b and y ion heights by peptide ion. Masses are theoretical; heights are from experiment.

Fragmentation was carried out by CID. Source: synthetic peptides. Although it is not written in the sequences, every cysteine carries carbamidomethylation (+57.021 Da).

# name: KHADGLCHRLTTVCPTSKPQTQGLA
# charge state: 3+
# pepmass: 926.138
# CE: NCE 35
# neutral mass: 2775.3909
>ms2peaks
452.2252|189 [b4]
489.2667|17 [y5]
509.2467|17 [b5]
594.8064|17 [b10++]
622.3307|17 [b6]
645.3302|52 [b11++]
695.8541|52 [b12++]
714.3781|276 [y7]
745.3882|276 [b13++]
782.3614|52 [b7]
794.9036|34 [y15++]
825.4036|310 [b14++]
842.4730|138 [y8]
851.4456|34 [y16++]
873.9300|34 [b15++]
967.9698|189 [b17++]
998.0256|34 [y18++]
1032.0173|396 [b18++]
1078.0410|69 [y19++]
1080.5437|52 [b19++]
1127.6055|224 [y11]
1134.5830|17 [y20++]
1144.5730|138 [b20++]
1163.0938|999 [y21++]
1195.0968|52 [b21++]
1220.6072|224 [y22++]
1256.1257|465 [y23++]
1259.1261|52 [b22++]
1287.6361|172 [y12]
1289.6532|34 [b11]
1324.6553|121 [y24++]
1489.7693|34 [b13]

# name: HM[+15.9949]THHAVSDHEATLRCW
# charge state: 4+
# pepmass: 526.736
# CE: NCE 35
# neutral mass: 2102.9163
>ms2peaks
205.0972|20 [y1]
220.7605|20 [b5+++]
285.1016|60 [b2]
317.6601|10 [y4++]
330.6372|250 [b5++]
365.1278|40 [y2]
366.1557|220 [b6++]
368.1840|40 [y5++]
386.1493|20 [b3]
390.5017|350 [b10+++]
403.7025|20 [y6++]
415.6899|70 [b7++]
425.5243|20 [y10+++]
433.5159|999 [b11+++]
457.1949|679 [b12+++]
459.2060|130 [b8++]
468.2238|50 [y7++]
482.2261|20 [y12+++]
490.8775|110 [b13+++]
516.7194|140 [b9++]
521.2289|40 [y3]
536.7533|60 [y8++]
573.5987|30 [y14+++]
580.6059|50 [b15+++]
585.2489|180 [b10++]
594.2667|20 [y9++]
607.2812|60 [y15+++]
634.3130|260 [y4]
637.7828|40 [y10++]
649.7702|60 [b11++]
656.2931|170 [y16+++]
660.2671|20 [b5]
685.2888|20 [b12++]
687.3170|360 [y11++]
722.8355|410 [y12++]
735.3607|370 [y5]
791.3650|60 [y13++]
792.3546|10 [b14++]
806.3978|519 [y6]
917.4047|20 [b8]
935.4404|110 [y7]
1032.4316|30 [b9]

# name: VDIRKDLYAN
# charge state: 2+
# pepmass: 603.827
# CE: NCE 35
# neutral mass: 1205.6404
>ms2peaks
204.0979|60 [y2]
215.1026|90 [b2]
328.1867|30 [b3]
364.2085|20 [b6++]
367.1612|50 [y3]
420.7505|20 [b7++]
440.2378|20 [y7++]
480.2453|110 [y4]
484.2878|100 [b4]
496.7798|100 [y8++]
502.2822|160 [b8++]
537.8007|310 [b9++]
554.2933|20 [y9++]
595.2722|999 [y5]
612.3828|80 [b5]
723.3672|50 [y6]
727.4097|230 [b6]
840.4938|230 [b7]
879.4683|40 [y7]
992.5524|30 [y8]
1003.5571|260 [b8]
1074.5942|130 [b9]

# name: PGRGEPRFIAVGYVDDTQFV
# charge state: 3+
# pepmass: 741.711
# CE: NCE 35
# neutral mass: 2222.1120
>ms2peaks
265.1547|50 [y2]
449.2381|20 [b8++]
505.7802|60 [b9++]
541.2987|60 [b10++]
590.8329|180 [b11++]
619.3436|40 [b12++]
700.8753|150 [b13++]
724.3148|30 [y6]
750.4006|60 [b7]
807.9230|40 [b15++]
823.3832|40 [y7]
865.4365|70 [b16++]
915.9603|90 [b17++]
979.9896|999 [b18++]
986.4465|10 [y8]
1043.4680|70 [y9]
1053.5238|200 [b19++]
1142.5364|10 [y10]
1213.5735|20 [y11]